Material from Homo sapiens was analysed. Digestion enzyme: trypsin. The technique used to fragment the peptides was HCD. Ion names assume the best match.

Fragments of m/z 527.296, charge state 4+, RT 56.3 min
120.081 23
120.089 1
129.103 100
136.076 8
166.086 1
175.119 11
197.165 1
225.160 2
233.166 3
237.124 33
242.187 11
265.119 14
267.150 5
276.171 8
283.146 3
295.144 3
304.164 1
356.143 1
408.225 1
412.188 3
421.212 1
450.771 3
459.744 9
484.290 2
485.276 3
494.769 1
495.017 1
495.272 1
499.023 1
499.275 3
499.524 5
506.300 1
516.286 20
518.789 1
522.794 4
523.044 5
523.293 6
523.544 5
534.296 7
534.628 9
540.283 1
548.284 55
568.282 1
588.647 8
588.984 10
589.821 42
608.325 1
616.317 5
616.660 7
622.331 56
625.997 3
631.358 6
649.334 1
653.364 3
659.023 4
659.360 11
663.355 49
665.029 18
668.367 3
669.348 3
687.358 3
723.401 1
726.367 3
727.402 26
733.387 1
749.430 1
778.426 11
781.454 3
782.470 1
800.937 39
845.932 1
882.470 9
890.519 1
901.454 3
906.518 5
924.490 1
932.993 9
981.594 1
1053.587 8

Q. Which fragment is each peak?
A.
175.119 y1 +R
304.164 y2 +E
548.284 y4 +PF
459.744 y7²⁺ +VRD
516.286 y8²⁺ +I
589.821 y9²⁺ +F
663.355 y10²⁺ +F
727.402 y11²⁺ +K
485.276 y11³⁺
800.937 y12²⁺ +F
534.296 y12³⁺
882.470 y13²⁺ +Y
588.647 y13³⁺
932.993 y14²⁺ +T
622.331 y14³⁺
665.029 y15³⁺ +K
499.023 y15⁴⁺
242.187 b2 +LK
506.300 b4 +TY
653.364 b5 +F
901.454 y7-NH3
225.160 b2-NH3
522.794 precursor-H2O⁴⁺
523.044 precursor-NH3⁴⁺
1053.587 precursor²⁺
237.124 internal TY-CO
265.119 internal TY
267.150 internal FF-CO
276.171 internal FK
295.144 internal FF
412.188 internal TYF
484.290 internal IVRD
540.283 internal KTYF
120.081 Imm-F
136.076 Imm-Y
499.275 y15⁴⁺ 13C
499.524 y15⁴⁺ 13C2
523.293 precursor-NH3⁴⁺ 13C
523.544 precursor-NH3⁴⁺ 13C2
534.628 y12³⁺ 13C
588.984 y13³⁺ 13C

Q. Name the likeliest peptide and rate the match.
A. LKTYFKFFIVRDPFER 0.99